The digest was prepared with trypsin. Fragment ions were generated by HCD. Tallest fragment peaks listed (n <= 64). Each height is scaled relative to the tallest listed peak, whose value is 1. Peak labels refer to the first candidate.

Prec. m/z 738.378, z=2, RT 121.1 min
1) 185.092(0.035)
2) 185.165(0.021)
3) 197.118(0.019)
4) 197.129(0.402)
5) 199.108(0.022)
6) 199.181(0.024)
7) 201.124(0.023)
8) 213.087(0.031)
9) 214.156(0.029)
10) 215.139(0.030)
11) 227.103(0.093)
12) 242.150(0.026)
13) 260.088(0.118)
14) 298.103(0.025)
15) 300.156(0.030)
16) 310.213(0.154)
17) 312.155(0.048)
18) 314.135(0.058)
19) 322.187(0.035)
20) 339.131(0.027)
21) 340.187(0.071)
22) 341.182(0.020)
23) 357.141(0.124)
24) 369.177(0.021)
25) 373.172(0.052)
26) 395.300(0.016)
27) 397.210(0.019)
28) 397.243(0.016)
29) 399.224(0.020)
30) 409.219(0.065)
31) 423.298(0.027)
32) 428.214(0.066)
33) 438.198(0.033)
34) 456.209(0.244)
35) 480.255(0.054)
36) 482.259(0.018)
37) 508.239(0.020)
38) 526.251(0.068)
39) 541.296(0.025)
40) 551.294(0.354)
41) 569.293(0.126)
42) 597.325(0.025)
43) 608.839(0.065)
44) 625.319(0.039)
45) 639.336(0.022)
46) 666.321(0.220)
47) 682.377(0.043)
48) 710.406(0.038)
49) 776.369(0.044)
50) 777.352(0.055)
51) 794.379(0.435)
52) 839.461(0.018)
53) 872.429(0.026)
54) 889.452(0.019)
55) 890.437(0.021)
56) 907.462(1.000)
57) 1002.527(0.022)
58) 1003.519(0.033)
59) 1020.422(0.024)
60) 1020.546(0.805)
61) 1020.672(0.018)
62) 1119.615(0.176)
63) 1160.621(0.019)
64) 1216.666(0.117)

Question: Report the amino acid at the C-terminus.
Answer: It is arginine (R).

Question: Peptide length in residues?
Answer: 14 amino acid residues.

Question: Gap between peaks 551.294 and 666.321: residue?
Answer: A difference of 115.027 is observed; it matches aspartate (D), residue mass 115.027.

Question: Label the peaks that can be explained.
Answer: y2+ (322.187), y3+ (409.219), y4+ (480.255), y5+ (551.294), y6+ (666.321), y7+ (794.379), y8+ (907.462), y9+ (1020.546), y10+ (1119.615), y11+ (1216.666), y11++ (608.839), b3+ (260.088), b4+ (357.141), b5+ (456.209), b6+ (569.293), b7+ (682.377), y7-H2O+ (776.369), y7-NH3+ (777.352), y8-H2O+ (889.452), y8-NH3+ (890.437), y9-H2O+ (1002.527), y9-NH3+ (1003.519), b4-H2O+ (339.131), b5-H2O+ (438.198), a5+ (428.214), a6+ (541.296), internal DP-CO (185.092), internal PV (197.129), internal DP (213.087), internal LQ-CO (214.156), internal LQ (242.150), internal PVI (310.213), internal DPV (312.155), internal GDPV (369.177), internal PVIL (423.298)

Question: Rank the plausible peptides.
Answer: {"SGDPVILQDAASFR": "near certain, 99%"}

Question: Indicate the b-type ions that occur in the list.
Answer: b3, b4, b5, b6 and b7.

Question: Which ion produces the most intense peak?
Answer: The peak at m/z 907.462 is y8+: the last 8 residues (LQDAASFR), charge 1+.

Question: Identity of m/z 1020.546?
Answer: What appears at m/z 1020.546 is y9+, namely the last 9 residues (ILQDAASFR), charge 1+.

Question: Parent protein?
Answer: Oxidoreductase, Gfo/Idh/MocA family (CT0373, Q8KFF4), residues 344 to 357.